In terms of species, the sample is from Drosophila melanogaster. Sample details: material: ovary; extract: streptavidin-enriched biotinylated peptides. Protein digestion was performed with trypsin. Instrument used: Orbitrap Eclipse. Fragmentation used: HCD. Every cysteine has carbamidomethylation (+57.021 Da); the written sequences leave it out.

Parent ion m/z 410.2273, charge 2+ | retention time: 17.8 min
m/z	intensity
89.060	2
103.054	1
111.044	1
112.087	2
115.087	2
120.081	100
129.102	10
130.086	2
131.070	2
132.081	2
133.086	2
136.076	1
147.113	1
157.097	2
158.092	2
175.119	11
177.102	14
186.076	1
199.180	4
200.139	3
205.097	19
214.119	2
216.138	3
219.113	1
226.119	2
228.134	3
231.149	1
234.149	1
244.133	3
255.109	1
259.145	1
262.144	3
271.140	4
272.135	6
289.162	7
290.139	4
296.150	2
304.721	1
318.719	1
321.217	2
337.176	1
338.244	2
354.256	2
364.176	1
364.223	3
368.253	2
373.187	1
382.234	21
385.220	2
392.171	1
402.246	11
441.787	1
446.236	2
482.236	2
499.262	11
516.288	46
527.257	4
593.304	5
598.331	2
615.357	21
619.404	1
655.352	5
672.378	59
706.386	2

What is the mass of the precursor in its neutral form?
Taking the proton mass 1.00728 off the m/z and then multiplying by 2 gives 818.440 Da.

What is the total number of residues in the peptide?
7 residues long.

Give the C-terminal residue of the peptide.
Arginine [R].

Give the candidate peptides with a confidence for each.
FGVNLNR
Reliability: 99%

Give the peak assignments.
immonium R-17 112.087, immonium F 120.081, GV-28 internal 129.102, GV internal 157.097, y1-17 158.092, y1 175.119, a2 177.102, NL-28 internal 200.139, b2 205.097, VN internal 214.119, NL internal 228.134, GVN internal 271.140, y2-17 272.135, y2 289.162, y3-17 385.220, y3 402.246, y4-17 499.262, y4 516.288, y5-17 598.331, y5 615.357, y6-17 655.352, y6 672.378

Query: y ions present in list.
y1, y2, y3, y4, y5 and y6.

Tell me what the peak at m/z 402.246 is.
m/z 402.246 corresponds to y3, i.e. the last 3 residues (LNR), charge 1+.

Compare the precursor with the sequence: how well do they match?
The expected m/z is 410.2272, making the error +0.2 ppm.